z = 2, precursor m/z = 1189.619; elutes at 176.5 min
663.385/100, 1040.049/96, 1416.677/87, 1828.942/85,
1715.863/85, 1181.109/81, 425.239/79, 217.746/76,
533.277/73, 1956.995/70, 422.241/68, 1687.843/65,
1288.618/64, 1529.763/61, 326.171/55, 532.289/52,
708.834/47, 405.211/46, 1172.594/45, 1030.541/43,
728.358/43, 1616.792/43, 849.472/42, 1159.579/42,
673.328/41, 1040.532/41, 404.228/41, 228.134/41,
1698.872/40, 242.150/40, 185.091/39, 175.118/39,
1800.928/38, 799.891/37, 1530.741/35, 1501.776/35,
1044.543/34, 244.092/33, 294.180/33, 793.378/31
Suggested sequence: ALDALREFNEEGALSVLQQFK (prob. 99%)
PTMs: none
Chemical formula: C106H168N28O34
Intensity explained: 67%
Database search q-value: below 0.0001
Precursor neutral mass: 2377.223 Da
Peak assignments: 242.15 int. LQ; 244.09 int. NE; 294.18 y2; 404.23 y3-H2O; 405.21 y3-NH3; 422.24 y3; 532.29 y4-H2O; 533.28 y4-NH3; 663.39 y5; 673.33 b12++; 708.83 b13++; 799.89 b15-H2O++; 849.47 y7; 1030.54 b9; 1040.05 y18++; 1159.58 b10; 1181.11 p-NH3++; 1288.62 b11; 1416.68 b13; 1501.78 a14; 1529.76 b14; 1616.79 b15; 1715.86 b16; 1828.94 b17; 1957.00 b18

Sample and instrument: The biological material was derived from Danio rerio. The proteins were cleaved with trypsin. MS instrument: Q Exactive.